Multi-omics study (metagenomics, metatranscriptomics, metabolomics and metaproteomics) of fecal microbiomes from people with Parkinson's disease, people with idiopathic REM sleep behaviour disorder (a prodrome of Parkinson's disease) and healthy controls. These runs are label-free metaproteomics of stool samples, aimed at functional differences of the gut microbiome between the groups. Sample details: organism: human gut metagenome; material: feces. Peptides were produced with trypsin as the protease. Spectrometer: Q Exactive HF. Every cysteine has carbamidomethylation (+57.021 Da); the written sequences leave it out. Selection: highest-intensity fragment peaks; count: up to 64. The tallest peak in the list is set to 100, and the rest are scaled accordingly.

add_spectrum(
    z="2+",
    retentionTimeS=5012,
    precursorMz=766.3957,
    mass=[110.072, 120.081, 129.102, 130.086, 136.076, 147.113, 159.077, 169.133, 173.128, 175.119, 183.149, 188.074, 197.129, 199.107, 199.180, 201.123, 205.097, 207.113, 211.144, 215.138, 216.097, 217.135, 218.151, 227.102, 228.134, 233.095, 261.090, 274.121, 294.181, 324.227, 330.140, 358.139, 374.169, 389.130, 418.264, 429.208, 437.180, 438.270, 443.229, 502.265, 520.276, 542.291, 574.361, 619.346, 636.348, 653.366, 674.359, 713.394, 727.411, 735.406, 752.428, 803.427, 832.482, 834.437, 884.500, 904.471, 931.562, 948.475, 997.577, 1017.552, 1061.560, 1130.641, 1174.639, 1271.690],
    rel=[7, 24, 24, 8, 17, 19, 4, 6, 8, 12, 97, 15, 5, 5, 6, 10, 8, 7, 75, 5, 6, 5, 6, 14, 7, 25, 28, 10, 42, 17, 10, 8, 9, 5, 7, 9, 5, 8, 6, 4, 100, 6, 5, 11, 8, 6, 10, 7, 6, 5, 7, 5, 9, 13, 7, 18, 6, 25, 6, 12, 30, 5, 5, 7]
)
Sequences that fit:
1. MEPIINSQVPEFK (confidence 99%)
PTMs: none
Elemental formula: C69H110N16O21S
Calculated mass: 1530.7752 Da
Precursor error: +1.1 ppm
Fragment matches: 120.081 is imm(F); 129.102 is y1-H2O; 130.086 is y1-NH3; 147.113 is y1; 233.095 is a2; 261.090 is b2; 294.181 is y2; 324.227 is internal PII; 330.140 is internal NSQ; 358.139 is b3; 374.169 is internal PEF; 429.208 is internal NSQV; 438.270 is internal PIIN; 502.265 is y4-H2O; 520.276 is y4; 619.346 is y5; 636.348 is y11 2+; 834.437 is y7; 948.475 is y8; 1061.560 is y9; 1174.639 is y10; 1271.690 is y11